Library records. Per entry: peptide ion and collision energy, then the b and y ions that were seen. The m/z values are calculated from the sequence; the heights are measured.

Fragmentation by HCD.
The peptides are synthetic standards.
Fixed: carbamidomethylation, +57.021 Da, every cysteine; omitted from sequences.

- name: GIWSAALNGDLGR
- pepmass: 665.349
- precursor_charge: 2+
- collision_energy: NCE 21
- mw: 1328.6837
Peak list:
171.113 / 6.8 "b2",
175.119 / 3.0 "y1",
232.140 / 12.8 "y2",
345.224 / 8.8 "y3",
357.192 / 19.6 "b3",
408.222 / 0.4 "y8++",
443.741 / 1.1 "y9++",
444.224 / 16.5 "b4",
460.251 / 5.3 "y4",
487.257 / 5.5 "y10++",
515.261 / 14.2 "b5",
517.273 / 32.7 "y5",
580.296 / 100.0 "y11++",
586.298 / 31.7 "b6",
631.316 / 69.8 "y6",
636.838 / 1.1 "y12++",
699.382 / 20.6 "b7",
744.400 / 59.0 "y7",
813.425 / 5.7 "b8",
815.437 / 85.2 "y8",
870.447 / 2.5 "b9",
886.474 / 36.9 "y9",
973.506 / 44.5 "y10",
985.474 / 2.1 "b10",
1098.558 / 2.6 "b11",
1155.579 / 1.1 "b12",
1159.585 / 10.3 "y11"

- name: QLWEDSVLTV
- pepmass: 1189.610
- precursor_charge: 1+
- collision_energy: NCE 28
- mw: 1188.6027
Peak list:
242.150 / 57.3 "b2",
428.229 / 43.8 "b3",
557.272 / 58.1 "b4",
672.299 / 83.5 "b5",
759.331 / 87.5 "b6",
858.399 / 100.0 "b7",
948.467 / 31.4 "y8",
971.483 / 76.2 "b8",
1072.531 / 29.9 "b9"

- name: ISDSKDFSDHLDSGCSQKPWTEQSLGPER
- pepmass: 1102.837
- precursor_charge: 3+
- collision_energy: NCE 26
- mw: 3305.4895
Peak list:
403.182 / 6.3 "b4",
646.304 / 13.4 "b6",
650.320 / 16.9 "y11++",
658.352 / 7.9 "y6",
714.367 / 12.6 "y12++",
786.410 / 11.0 "y7",
793.373 / 8.3 "b7",
880.405 / 10.1 "b8",
915.453 / 7.8 "y8",
940.392 / 17.6 "b17++",
973.955 / 32.0 "y17++",
995.432 / 21.2 "b9",
1004.439 / 56.6 "b18++",
1016.501 / 11.5 "y9",
1031.468 / 9.2 "y18++",
1156.540 / 34.3 "y20++",
1202.580 / 9.6 "y10",
1214.053 / 6.3 "y21++",
1245.575 / 12.5 "b11",
1257.569 / 12.7 "y22++",
1299.633 / 100.0 "y11",
1331.104 / 16.7 "y23++",
1360.602 / 18.2 "b12",
1388.617 / 14.6 "y24++",
1453.649 / 6.4 "b26++"

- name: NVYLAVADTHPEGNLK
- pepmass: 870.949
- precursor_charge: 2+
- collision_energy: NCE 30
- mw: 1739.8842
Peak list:
147.113 / 12.4 "y1",
214.119 / 72.8 "b2",
377.182 / 100.0 "b3",
431.261 / 9.0 "y4",
490.266 / 34.5 "b4",
541.267 / 4.9 "y10++",
561.303 / 40.7 "b5",
590.801 / 8.1 "y11++",
626.320 / 14.2 "y12++",
657.357 / 63.8 "y6",
660.372 / 11.8 "b6",
682.862 / 19.5 "y13++",
731.409 / 6.3 "b7",
764.394 / 39.2 "y14++",
794.416 / 16.0 "y7",
813.928 / 5.9 "y15++",
846.436 / 6.8 "b8",
895.463 / 32.2 "y8",
947.483 / 6.3 "b9",
1010.490 / 36.6 "y9",
1081.527 / 80.8 "y10",
1084.542 / 6.7 "b10",
1180.596 / 67.2 "y11",
1181.595 / 20.7 "b11",
1251.633 / 72.1 "y12",
1364.717 / 31.0 "y13",
1527.780 / 21.0 "y14"

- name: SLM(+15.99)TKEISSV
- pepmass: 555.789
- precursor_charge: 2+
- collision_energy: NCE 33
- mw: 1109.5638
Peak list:
118.086 / 57.4 "y1",
201.123 / 50.0 "b2",
205.118 / 100.0 "y2",
292.150 / 16.2 "y3",
348.159 / 17.2 "b3",
353.676 / 4.1 "b6++",
410.218 / 1.6 "b7++",
449.206 / 11.3 "b4",
453.734 / 2.2 "b8++",
455.731 / 2.8 "y8++",
534.277 / 2.1 "y5",
577.301 / 7.8 "b5",
662.372 / 16.9 "y6",
706.344 / 64.0 "b6",
763.420 / 31.8 "y7",
819.428 / 29.2 "b7",
906.460 / 15.5 "b8",
910.455 / 51.1 "y8",
993.492 / 6.6 "b9"

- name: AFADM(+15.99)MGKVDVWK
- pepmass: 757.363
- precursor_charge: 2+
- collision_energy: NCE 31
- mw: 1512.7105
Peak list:
147.113 / 100.0 "y1",
219.113 / 94.8 "b2",
290.150 / 17.7 "b3",
333.192 / 93.5 "y2",
405.177 / 16.6 "b4",
432.261 / 40.8 "y3",
547.287 / 33.0 "y4",
555.278 / 27.8 "y9++",
612.791 / 30.7 "y10++",
646.356 / 13.1 "y5",
648.310 / 75.8 "y11++",
721.844 / 20.0 "y12++",
774.451 / 13.1 "y6",
831.472 / 71.1 "y7",
962.513 / 34.5 "y8",
1181.533 / 41.2 "b11",
1224.575 / 23.5 "y10",
1295.612 / 28.0 "y11"

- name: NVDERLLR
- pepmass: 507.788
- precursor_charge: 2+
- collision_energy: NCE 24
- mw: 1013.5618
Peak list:
175.119 / 23.1 "y1",
214.119 / 7.4 "b2",
279.198 / 13.0 "y4++",
288.203 / 2.0 "y2",
329.146 / 1.1 "b3",
343.719 / 100.0 "y5++",
364.190 / 0.4 "b6++",
401.233 / 8.1 "y6++",
401.287 / 2.6 "y3",
450.767 / 3.2 "y7++",
458.188 / 1.2 "b4",
557.388 / 1.5 "y4",
614.289 / 1.5 "b5",
686.431 / 0.5 "y5",
727.373 / 1.5 "b6",
801.458 / 2.8 "y6",
840.457 / 10.9 "b7"

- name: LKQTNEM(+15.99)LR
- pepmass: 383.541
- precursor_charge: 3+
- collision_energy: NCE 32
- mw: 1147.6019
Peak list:
175.119 / 100.0 "y1",
242.186 / 10.6 "b2",
288.203 / 61.0 "y2",
370.245 / 10.3 "b3",
435.238 / 24.3 "y3",
471.293 / 5.2 "b4",
564.281 / 12.7 "y4",
585.336 / 3.2 "b5",
678.324 / 5.2 "y5",
779.372 / 5.6 "y6",
907.430 / 2.5 "y7"

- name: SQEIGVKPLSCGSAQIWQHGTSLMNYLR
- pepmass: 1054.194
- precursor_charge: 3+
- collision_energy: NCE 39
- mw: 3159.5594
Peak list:
175.119 / 52.0 "y1",
216.098 / 100.0 "b2",
288.203 / 10.0 "y2",
345.140 / 75.6 "b3",
451.266 / 8.2 "y3",
515.246 / 12.5 "b5",
596.301 / 11.7 "y10++",
614.314 / 9.4 "b6",
696.350 / 14.0 "y5",
896.466 / 10.2 "y7",
997.514 / 19.9 "y8",
1054.535 / 94.1 "y9",
1191.594 / 48.0 "y10",
1319.652 / 25.0 "y11",
1505.732 / 23.2 "y12"

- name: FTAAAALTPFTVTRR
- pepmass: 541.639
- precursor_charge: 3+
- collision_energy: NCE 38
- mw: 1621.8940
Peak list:
175.119 / 37.2 "y1",
249.123 / 25.2 "b2",
316.696 / 1.2 "y5++",
320.160 / 8.2 "b3",
331.220 / 1.9 "y2",
390.230 / 1.2 "y6++",
391.198 / 3.5 "b4",
432.268 / 3.7 "y3",
438.756 / 61.2 "y7++",
462.235 / 0.9 "b5",
489.280 / 27.8 "y8++",
531.336 / 2.9 "y4",
533.272 / 0.7 "b6",
545.822 / 22.0 "y9++",
581.341 / 48.4 "y10++",
616.859 / 69.7 "y11++",
632.384 / 5.6 "y5",
652.378 / 62.6 "y12++",
687.896 / 100.0 "y13++",
738.420 / 27.6 "y14++",
779.452 / 3.2 "y6",
876.505 / 36.0 "y7",
977.553 / 10.5 "y8",
1090.637 / 3.8 "y9",
1161.674 / 1.8 "y10"